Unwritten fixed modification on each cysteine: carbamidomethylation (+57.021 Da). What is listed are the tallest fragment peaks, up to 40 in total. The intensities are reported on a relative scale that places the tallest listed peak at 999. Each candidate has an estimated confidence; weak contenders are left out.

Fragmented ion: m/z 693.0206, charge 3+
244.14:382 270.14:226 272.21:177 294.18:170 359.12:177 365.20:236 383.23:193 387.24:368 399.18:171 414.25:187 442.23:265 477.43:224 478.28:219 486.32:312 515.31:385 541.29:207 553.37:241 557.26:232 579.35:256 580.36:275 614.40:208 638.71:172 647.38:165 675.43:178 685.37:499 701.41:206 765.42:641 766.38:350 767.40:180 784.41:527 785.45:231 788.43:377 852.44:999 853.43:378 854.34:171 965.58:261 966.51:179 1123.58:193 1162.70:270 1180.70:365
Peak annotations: 294.18 = y2, 365.20 = y3, 579.35 = y5, 765.42 = y7, 383.23 = y7²⁺, 852.44 = y8, 965.58 = y9, 1123.58 = y11, 1180.70 = y12, 647.38 = y13²⁺, 244.14 = b2, 359.12 = b3, 515.31 = b5, 614.40 = b6, 784.41 = b8, 557.26 = b12²⁺, 553.37 = y11-H2O²⁺, 399.18 = b4-NH3, 685.37 = b7 or b15²⁺, 766.38 = y7 M+1, 785.45 = b8 M+1, 853.43 = y8 M+1, 966.51 = y9 M+1
Candidate peptides:
#1 DQDGVVAVIGGTLSGETLAM[Oxidation]K | near certain
Theoretical neutral mass: 2076.0409 Da
Bond coverage: 13 of 20
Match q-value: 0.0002
Neutral mass: 2076.040 Da
Residues the ladder does not order: D1-Q2, G4-V5, A7-V8, G11-T12, G15-E16, T17-L18, M20-K21

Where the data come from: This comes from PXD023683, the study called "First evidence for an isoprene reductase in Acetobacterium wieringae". An anaerobic enrichment culture dominated by Acetobacterium wieringae (with a minor Comamonas sp.) was grown on H2/bicarbonate with or without isoprene to find proteins involved in isoprene reduction to methylbutene. Label-free comparative metaproteomics of replicate cultures from both conditions was combined with metagenome-assembled genomes. The sample: organism: enrichment culture (Acetobacterium wieringae and Comamonas sp.); material: cells; medium: H2/bicarbonate minimal medium; treatment: isoprene; time: 10 days. Peptides were generated by digestion with trypsin. Mass spectrometer Orbitrap Fusion Lumos, fragmentation HCD. Expect fragment mass errors of up to 0.5 m/z.